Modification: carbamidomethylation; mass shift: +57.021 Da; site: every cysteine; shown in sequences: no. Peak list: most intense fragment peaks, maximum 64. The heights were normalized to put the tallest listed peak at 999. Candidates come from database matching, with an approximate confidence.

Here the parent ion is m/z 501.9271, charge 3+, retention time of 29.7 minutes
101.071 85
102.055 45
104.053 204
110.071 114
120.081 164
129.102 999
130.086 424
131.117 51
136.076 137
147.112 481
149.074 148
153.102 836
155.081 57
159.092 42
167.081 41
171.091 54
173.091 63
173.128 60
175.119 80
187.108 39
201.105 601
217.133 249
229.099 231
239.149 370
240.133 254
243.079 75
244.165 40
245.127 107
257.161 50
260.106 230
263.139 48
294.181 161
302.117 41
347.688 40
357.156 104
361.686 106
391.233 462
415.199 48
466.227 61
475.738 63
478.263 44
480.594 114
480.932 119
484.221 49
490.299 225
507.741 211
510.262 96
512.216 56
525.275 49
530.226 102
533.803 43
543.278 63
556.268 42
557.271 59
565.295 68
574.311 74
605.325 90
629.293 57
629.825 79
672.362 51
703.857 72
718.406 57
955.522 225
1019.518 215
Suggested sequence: PMQKPGM(ox)IDVPFK [0.60] or PMQKP(ox)GMIDVPFK [0.35]
The site of the modification is ambiguous.
Labelled peaks for the first candidate:
| m/z | ion |
|---|---|
| 147.11 | y1 |
| 294.18 | y2 |
| 391.23 | y3 |
| 490.30 | y4 |
| 605.33 | y5 |
| 718.41 | y6 |
| 1019.52 | y9 |
| 510.26 | y9^2 |
| 574.31 | y10^2 |
| 703.86 | y12^2 |
| 229.10 | b2 |
| 357.16 | b3 |
| 507.74 | b9^2 |
| 557.27 | b10^2 |
| 129.10 | y1-H2O |
| 130.09 | y1-NH3 |
| 955.52 | y9-CH4SO |
| 478.26 | y9-CH4SO^2 |
| 629.83 | y11-NH3^2 |
| 201.11 | a2 |
| 480.59 | parent-CH4SO^3 |
| 155.08 | internal PG |
| 217.13 | internal PF-CO |
| 245.13 | internal PF |
| 257.16 | internal QK |
| 260.11 | internal MQ |
| 302.12 | internal PGM(ox) |
| 415.20 | internal PGM(ox)I |
| 530.23 | internal PGM(ox)ID |
| 629.29 | internal PGM(ox)IDV |
| 101.07 | immonium Q |
| 104.05 | immonium M |
| 120.08 | immonium F |
| 480.93 | parent-CH4SO^3 M+1 |

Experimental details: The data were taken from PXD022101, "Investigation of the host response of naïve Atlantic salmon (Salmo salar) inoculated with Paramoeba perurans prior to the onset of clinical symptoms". This one is from Salmo salar. The peptides come from proteins digested with trypsin. Recorded with HCD fragmentation (instrument: Q Exactive).